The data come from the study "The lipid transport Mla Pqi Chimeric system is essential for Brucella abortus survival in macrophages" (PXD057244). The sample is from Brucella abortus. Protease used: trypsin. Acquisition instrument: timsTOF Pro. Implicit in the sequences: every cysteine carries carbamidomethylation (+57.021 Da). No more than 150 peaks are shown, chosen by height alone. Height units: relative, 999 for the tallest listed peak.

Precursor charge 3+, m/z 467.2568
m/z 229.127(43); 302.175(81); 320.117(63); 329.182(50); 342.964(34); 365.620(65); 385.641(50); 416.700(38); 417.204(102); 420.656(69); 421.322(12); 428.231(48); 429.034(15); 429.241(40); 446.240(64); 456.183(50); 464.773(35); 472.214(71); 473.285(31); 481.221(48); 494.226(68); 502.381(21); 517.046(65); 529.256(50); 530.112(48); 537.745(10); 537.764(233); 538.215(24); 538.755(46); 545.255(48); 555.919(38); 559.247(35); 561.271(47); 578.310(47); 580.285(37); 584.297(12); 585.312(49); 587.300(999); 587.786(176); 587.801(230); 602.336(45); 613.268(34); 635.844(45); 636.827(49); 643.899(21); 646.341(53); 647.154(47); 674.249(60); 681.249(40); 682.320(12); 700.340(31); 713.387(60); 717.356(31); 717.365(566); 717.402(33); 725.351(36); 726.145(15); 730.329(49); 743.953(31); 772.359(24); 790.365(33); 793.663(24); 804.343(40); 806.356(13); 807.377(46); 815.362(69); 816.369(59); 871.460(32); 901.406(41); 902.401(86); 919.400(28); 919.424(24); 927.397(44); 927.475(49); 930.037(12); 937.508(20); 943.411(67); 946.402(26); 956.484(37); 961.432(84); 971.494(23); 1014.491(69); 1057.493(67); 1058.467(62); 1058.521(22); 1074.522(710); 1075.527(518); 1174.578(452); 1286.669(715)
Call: ILVIEDDREAAR
Estimated confidence: 0.99
Modified residues: none
Formula: C59H102N18O21
Precursor error: +1.3 ppm
Bond coverage: 8 of 11
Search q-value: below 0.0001
Residues the ladder does not order: E9-R12
What each peak is:
m/z 446.240: y4
m/z 602.336: y5
m/z 717.365: y6
m/z 416.700: y7²⁺
m/z 961.432: y8
m/z 481.221: y8²⁺
m/z 1074.522: y9
m/z 537.764: y9²⁺
m/z 587.300: y10²⁺
m/z 1286.669: y11
m/z 229.127: y2-NH3
m/z 428.231: y4-H2O
m/z 585.312: y5-NH3
m/z 700.340: y6-NH3
m/z 815.362: y7-NH3
m/z 943.411: y8-H2O
m/z 472.214: y8-H2O²⁺
m/z 1057.493: y9-NH3
m/z 529.256: y9-NH3²⁺
m/z 421.322: b4-H2O
m/z 937.508: b8-NH3
m/z 587.801: y10²⁺ 13C
m/z 816.369: y7-NH3 13C
m/z 1075.527: y9 13C